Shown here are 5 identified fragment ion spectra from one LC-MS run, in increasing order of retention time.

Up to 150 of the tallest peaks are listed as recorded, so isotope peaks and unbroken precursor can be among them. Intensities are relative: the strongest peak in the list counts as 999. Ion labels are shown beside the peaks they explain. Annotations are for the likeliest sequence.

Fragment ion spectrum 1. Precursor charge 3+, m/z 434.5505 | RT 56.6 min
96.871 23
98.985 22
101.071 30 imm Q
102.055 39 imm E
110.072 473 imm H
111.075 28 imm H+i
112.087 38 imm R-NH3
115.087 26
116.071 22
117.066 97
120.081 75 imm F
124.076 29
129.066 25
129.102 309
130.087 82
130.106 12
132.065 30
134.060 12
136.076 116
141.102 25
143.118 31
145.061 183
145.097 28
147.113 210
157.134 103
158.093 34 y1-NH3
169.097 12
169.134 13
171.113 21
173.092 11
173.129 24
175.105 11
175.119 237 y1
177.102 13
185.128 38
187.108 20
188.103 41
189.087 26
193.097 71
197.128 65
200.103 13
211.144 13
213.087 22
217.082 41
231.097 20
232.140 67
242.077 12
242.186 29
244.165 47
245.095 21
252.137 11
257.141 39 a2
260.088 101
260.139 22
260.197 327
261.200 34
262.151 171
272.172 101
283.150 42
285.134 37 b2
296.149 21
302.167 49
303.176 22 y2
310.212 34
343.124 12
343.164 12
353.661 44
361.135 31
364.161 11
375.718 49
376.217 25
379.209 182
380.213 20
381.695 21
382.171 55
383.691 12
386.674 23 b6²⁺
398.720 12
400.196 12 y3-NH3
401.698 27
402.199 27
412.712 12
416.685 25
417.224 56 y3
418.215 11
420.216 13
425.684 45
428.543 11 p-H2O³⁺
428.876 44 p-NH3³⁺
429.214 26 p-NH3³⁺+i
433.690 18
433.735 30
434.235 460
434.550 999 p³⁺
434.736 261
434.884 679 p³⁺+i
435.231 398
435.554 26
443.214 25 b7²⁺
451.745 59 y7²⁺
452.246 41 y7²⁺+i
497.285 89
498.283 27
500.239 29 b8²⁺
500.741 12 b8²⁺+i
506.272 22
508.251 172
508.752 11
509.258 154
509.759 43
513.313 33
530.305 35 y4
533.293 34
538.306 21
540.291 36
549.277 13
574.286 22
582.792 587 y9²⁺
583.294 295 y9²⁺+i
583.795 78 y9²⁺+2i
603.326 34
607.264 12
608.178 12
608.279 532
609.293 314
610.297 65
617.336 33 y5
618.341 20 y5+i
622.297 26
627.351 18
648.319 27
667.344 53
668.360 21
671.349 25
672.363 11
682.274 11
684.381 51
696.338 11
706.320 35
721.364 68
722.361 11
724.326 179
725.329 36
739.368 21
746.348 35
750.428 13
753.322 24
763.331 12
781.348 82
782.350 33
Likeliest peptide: HFDRESLNQR
Posterior probability: 0.99
Apparently also in the isolation window: SGDTEFGR (2+), giving 145.061 is b2; 232.140 is y2; 260.088 is b3; 361.135 is b4; 379.209 is y3; 508.251 is y4; 724.326 is y6; 781.348 is y7

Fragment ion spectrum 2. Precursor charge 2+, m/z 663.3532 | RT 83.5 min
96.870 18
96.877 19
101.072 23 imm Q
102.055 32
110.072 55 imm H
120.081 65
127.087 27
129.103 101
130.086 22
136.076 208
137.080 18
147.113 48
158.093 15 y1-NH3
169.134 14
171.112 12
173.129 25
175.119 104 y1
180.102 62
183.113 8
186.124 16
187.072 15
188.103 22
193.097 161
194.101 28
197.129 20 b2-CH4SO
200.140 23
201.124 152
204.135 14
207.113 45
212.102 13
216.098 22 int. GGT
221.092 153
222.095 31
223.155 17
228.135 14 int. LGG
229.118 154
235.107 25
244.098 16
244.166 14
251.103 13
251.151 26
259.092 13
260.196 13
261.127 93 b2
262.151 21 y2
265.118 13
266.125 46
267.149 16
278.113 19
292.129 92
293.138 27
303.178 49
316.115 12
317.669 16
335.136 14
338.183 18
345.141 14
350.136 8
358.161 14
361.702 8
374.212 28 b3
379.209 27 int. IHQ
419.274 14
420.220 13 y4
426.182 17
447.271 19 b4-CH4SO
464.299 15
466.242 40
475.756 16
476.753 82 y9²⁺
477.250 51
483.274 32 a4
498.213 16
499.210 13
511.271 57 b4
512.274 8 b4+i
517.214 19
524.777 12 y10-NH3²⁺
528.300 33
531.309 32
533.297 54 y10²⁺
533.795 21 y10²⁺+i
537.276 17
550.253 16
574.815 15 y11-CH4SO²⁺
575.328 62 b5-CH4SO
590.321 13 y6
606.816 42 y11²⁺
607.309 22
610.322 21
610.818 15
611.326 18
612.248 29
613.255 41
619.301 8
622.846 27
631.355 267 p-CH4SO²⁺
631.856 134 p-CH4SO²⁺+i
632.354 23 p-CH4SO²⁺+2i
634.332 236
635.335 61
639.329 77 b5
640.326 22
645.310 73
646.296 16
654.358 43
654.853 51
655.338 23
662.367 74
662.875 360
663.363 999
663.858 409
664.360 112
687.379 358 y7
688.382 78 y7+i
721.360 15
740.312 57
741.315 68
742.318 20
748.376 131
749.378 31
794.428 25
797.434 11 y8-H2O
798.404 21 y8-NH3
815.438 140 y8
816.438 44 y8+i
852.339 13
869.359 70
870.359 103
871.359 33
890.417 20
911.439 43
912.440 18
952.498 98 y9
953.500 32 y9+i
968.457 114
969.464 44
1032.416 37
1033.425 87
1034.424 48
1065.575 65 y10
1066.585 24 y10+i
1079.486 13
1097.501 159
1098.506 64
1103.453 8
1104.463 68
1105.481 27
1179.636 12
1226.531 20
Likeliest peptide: IM[Oxidation]IHQPLGGTSR
Posterior probability: 0.99

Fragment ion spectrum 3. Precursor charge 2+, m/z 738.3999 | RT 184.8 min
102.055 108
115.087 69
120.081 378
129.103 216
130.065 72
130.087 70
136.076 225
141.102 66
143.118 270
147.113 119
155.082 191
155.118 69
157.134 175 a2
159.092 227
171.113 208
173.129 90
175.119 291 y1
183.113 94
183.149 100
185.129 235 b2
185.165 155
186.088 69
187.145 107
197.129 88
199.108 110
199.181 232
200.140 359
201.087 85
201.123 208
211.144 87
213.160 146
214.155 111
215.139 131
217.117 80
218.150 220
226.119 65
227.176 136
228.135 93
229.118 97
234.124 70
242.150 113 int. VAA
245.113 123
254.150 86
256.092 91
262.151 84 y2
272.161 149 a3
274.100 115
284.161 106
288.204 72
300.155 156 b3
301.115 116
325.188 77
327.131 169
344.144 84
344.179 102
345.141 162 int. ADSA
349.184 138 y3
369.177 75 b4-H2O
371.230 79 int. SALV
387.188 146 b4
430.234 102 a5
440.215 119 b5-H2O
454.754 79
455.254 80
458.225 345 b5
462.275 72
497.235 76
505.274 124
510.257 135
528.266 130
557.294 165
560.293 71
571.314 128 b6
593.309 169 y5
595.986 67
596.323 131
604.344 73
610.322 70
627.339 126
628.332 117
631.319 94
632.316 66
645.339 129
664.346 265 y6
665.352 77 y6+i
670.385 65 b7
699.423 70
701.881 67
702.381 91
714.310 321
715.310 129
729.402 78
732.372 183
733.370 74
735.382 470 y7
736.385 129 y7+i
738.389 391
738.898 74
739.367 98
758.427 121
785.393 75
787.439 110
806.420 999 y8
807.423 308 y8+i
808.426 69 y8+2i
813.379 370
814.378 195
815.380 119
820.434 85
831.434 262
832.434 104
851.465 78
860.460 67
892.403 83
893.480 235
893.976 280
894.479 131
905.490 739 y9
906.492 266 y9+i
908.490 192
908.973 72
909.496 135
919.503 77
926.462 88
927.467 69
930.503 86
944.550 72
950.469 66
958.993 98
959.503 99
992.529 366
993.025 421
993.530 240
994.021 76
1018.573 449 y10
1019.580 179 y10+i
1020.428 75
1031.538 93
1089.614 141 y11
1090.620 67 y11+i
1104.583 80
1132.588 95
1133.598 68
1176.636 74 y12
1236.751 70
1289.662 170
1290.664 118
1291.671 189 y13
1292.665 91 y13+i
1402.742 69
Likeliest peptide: IADSALVAAAMLSSR
Posterior probability: 0.99

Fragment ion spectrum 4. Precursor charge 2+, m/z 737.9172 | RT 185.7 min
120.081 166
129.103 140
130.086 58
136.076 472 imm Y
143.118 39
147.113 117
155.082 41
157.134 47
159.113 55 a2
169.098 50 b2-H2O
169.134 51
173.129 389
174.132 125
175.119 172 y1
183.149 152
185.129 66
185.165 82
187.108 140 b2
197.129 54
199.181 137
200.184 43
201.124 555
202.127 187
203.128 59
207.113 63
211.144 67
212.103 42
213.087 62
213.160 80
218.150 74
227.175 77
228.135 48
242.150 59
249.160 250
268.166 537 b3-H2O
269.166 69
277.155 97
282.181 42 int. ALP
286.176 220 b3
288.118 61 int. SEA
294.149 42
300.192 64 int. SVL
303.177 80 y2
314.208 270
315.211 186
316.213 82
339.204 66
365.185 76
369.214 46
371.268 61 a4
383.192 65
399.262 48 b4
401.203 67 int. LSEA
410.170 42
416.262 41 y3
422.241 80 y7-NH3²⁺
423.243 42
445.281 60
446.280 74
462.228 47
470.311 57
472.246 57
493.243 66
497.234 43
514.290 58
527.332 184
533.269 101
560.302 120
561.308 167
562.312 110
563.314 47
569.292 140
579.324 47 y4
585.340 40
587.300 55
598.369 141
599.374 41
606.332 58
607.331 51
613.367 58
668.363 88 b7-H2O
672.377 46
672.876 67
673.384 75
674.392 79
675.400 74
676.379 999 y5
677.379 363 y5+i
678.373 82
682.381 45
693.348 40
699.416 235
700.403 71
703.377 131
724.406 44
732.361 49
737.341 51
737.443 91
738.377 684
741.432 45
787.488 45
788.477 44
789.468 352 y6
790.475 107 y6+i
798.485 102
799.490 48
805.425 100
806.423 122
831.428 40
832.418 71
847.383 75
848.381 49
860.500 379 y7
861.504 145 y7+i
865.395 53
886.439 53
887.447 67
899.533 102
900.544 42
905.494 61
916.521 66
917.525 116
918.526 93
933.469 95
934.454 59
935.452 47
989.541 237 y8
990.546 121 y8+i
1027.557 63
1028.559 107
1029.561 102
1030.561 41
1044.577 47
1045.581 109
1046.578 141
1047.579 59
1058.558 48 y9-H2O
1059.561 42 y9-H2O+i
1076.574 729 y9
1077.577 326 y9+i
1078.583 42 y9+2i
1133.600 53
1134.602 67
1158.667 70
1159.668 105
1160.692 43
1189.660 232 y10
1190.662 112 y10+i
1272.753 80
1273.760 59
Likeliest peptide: VSVLSEALPYIQR
Posterior probability: 0.99

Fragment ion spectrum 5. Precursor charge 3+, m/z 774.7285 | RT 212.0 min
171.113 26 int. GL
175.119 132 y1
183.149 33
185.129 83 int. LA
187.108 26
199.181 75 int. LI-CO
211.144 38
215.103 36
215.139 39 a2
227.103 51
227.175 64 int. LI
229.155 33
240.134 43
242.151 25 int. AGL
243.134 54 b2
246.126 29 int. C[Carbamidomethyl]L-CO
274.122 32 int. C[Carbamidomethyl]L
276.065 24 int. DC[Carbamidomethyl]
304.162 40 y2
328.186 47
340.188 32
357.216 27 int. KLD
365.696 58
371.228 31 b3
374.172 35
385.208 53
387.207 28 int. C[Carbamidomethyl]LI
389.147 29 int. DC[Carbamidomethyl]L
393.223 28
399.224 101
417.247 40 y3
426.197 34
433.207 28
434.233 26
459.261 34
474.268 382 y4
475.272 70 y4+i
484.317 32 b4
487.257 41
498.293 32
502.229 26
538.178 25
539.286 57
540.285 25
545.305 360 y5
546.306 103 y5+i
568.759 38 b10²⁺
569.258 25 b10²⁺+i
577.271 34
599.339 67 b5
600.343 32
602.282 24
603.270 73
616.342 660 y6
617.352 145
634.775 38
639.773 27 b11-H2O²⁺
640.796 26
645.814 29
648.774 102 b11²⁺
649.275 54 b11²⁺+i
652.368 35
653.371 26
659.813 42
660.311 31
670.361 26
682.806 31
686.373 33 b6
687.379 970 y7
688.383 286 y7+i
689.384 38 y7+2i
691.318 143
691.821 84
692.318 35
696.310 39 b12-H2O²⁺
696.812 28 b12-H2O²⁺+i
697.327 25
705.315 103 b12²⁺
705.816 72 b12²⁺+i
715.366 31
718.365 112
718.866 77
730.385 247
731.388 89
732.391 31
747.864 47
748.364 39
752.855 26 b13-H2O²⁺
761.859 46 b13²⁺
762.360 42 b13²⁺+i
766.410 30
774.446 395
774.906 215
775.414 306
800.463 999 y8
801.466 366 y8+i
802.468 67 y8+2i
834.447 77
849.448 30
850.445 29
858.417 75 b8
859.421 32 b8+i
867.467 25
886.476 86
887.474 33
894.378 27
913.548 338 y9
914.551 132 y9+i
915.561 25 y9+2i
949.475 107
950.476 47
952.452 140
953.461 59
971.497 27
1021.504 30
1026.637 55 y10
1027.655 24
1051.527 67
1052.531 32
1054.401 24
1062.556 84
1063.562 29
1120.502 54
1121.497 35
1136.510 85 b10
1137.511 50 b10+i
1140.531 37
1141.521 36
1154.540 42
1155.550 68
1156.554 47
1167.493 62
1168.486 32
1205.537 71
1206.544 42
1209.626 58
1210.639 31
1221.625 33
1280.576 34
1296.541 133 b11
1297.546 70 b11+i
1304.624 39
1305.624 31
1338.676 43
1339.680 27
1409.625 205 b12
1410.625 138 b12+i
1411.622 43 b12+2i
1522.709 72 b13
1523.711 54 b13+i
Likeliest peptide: LEKLDSGDYDC[Carbamidomethyl]LILAAAGLER
Posterior probability: 0.99
Apparently also in the isolation window: LPEFLDGAEAIAFR (2+), giving 211.144 is b2; 340.188 is b3; 393.223 is y3; 487.257 is b4; 600.343 is b5; 715.366 is b6; 834.447 is y8; 949.475 is y9; 1062.556 is y10; 1209.626 is y11; 1338.676 is y12

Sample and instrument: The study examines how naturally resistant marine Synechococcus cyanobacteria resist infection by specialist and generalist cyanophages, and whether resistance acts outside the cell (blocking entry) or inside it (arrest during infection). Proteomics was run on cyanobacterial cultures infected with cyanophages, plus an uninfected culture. Conditions of this sample: organism: Synechococcus; treatment: cyanophage infection. Digestion enzyme: trypsin. MS2 spectra: HCD, acquired on Q Exactive.